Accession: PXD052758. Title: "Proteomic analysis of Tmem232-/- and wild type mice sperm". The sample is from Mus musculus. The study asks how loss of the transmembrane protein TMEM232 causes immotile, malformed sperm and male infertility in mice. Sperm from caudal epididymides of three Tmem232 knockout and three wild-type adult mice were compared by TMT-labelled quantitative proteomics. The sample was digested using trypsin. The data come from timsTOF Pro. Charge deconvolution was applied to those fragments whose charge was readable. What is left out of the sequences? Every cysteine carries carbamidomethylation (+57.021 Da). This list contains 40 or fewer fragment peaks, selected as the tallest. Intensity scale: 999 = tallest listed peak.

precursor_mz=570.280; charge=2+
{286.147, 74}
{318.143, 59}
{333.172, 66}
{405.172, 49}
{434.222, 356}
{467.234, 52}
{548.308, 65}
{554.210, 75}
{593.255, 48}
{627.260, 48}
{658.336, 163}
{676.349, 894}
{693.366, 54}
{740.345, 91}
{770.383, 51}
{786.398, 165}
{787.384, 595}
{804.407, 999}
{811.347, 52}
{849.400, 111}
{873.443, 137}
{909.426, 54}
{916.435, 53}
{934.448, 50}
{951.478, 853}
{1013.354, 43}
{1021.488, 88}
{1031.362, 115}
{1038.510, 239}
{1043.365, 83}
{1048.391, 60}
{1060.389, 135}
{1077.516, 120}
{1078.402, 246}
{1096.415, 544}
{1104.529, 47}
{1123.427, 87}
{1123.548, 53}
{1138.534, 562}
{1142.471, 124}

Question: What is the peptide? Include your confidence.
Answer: {"TSFQELTGEK": "99%"}

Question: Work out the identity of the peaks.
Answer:
y7: 804.407
y6: 676.349
y8: 951.478
y7-NH3: 787.384
y4: 434.222
y9: 1038.510
y7-H2O: 786.398
y6-H2O: 658.336
y9-NH3: 1021.488
y3: 333.172
b3-H2O: 318.143
y8-H2O++: 467.234
y8-NH3: 934.448
int FQE: 405.172
b5: 593.255

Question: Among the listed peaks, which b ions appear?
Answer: b5.

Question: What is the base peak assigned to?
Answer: The identity of the m/z 804.407 peak is y7: the last 7 residues (QELTGEK), charge 1+.

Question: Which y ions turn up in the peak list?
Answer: y3, y4, y6, y7, y8 and y9.

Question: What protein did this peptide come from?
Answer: Prostaglandin G/H synthase 1 (Ptgs1, P22437), residues 478 to 487.